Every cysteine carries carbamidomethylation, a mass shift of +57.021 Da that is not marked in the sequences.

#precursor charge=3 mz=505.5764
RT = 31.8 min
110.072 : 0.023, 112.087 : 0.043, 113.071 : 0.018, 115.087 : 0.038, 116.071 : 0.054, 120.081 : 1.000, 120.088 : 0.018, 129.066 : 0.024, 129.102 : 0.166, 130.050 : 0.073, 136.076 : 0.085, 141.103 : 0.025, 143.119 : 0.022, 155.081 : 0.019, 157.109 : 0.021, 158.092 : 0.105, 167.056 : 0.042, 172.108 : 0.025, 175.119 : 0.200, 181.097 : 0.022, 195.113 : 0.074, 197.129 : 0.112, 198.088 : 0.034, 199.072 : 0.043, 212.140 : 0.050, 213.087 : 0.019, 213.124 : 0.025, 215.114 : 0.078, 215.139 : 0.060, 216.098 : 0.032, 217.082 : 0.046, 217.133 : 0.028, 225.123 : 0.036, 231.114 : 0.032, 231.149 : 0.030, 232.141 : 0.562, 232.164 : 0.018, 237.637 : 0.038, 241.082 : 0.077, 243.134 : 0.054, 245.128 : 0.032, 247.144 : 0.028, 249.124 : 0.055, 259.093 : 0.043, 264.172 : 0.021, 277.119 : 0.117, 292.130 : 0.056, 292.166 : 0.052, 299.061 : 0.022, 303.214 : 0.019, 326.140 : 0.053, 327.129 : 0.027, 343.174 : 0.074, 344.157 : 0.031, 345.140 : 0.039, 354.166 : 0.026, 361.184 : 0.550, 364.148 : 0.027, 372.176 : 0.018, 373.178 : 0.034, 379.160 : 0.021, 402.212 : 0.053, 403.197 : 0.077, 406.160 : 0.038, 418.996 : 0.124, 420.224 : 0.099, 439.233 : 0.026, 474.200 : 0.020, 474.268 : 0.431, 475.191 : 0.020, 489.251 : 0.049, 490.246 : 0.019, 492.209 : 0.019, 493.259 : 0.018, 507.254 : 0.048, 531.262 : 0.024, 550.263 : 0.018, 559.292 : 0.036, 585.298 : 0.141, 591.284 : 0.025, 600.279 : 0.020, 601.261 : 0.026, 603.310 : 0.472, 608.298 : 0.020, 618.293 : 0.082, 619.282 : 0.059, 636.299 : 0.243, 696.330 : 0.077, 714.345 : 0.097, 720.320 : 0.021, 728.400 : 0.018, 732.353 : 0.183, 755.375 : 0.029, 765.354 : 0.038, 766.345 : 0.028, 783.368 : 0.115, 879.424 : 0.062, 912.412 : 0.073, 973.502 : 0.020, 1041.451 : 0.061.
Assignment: KYQSEFEEIEGR [0.99]
Modifications: none
Elemental formula: C66H99N17O24
Monoisotopic mass: 1513.7049 Da
Error: +1.6 ppm
Order not fixed by the main ion series: K1-Y2
Ions assigned: 175.119 [y1]; 232.141 [y2]; 361.184 [y3]; 181.097 [y3^2]; 474.268 [y4]; 237.637 [y4^2]; 603.310 [y5]; 732.353 [y6]; 879.424 [y7]; 292.166 [b2]; 420.224 [b3]; 507.254 [b4]; 636.299 [b5]; 783.368 [b6]; 912.412 [b7]; 1041.451 [b8]; 157.109 [y1-18]; 158.092 [y1-17]; 215.114 [y2-17]; 343.174 [y3-18]; 344.157 [y3-17]; 585.298 [y5-18]; 714.345 [y6-18]; 402.212 [b3-18]; 403.197 [b3-17]; 489.251 [b4-18]; 245.128 [b4-18^2]; 618.293 [b5-18]; 765.354 [b6-18]; 766.345 [b6-17]; 264.172 [a2]; 755.375 [a6]; 198.088 [internal-QS-18]; 199.072 [internal-SE-18]; 215.139 [internal-EI-28]; 216.098 [internal-QS]; 217.082 [internal-SE]; 225.123 [internal-EI-18]; 241.082 [internal-EE-18]; 243.134 [internal-EI]; 249.124 [internal-EF-28]; 259.093 [internal-EE]; 277.119 [internal-EF]; 292.130 [internal-YQ]; 327.129 [internal-QSE-18]; 345.140 [internal-QSE]; 354.166 [internal-EEI-18]; 364.148 [internal-SEF]; 372.176 [internal-EEI]; 379.160 [internal-YQS]; 406.160 [internal-EFE]; 492.209 [internal-QSEF]; 112.087 [immonium R-17]; 120.081 [immonium F]; 136.076 [immonium Y]

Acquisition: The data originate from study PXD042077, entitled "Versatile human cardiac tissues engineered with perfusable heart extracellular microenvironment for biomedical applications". Source organism: Sus scrofa domesticus. Experimental condition: material: decellularized heart extracellular matrix hydrogel. Enzyme used for proteolysis: trypsin. The instrument was Q Exactive HF, and the fragmentation method was HCD.